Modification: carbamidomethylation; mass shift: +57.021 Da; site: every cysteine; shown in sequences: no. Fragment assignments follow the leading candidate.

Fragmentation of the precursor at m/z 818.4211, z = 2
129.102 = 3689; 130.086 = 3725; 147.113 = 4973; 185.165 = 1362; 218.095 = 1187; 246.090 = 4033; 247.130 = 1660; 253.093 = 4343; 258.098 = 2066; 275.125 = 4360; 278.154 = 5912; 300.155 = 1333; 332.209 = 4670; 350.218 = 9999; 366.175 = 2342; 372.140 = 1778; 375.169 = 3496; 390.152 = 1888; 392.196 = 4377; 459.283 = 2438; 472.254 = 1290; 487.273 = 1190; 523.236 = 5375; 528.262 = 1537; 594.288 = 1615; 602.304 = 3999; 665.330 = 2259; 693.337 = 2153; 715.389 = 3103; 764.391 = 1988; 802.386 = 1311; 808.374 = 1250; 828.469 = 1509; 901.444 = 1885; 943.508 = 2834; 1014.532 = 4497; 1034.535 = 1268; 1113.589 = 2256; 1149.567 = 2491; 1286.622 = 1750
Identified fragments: 129.102 [y1-H2O+], 130.086 [y1-NH3+], 147.113 [y1+], 185.165 [a2+], 218.095 [int MN-CO], 246.090 [int MN], 247.130 [int HH-CO], 253.093 [int HD], 275.125 [int HH], 278.154 [y2+], 300.155 [int IDA], 332.209 [b3-H2O+], 350.218 [b3+], 366.175 [int HDI], 375.169 [y3-NH3+], 390.152 [int HHD], 392.196 [y3+], 459.283 [a4+], 472.254 [b8++], 487.273 [b4+], 523.236 [y4+], 602.304 [b5+], 693.337 [y6+], 715.389 [b6+], 808.374 [y7+], 828.469 [b7+], 943.508 [b8+], 1014.532 [b9+], 1034.535 [y9+], 1113.589 [b10+], 1149.567 [y10+], 1286.622 [y11+]
Proposed sequence: LVHHDIIDAVMNMK
Probability correct: 99%
Mods: none
Formula: C71H118N20O20S2
Theoretical neutral mass: 1634.8273 Da
Precursor error: +0.2 ppm
Matched intensity: 87%
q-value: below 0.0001
Taxon: Proteus mirabilis
Residues the ladder does not order: L1-H3

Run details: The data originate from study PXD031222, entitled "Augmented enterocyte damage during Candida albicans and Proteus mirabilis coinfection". Organisms in this study: Candida albicans and Proteus mirabilis HI4320. Sample details: strain: HI4320; medium: KBM cell culture medium; treatment: none (unconditioned medium); time: 5 h. Proteins were proteolysed with trypsin. These spectra were measured on Q Exactive HF.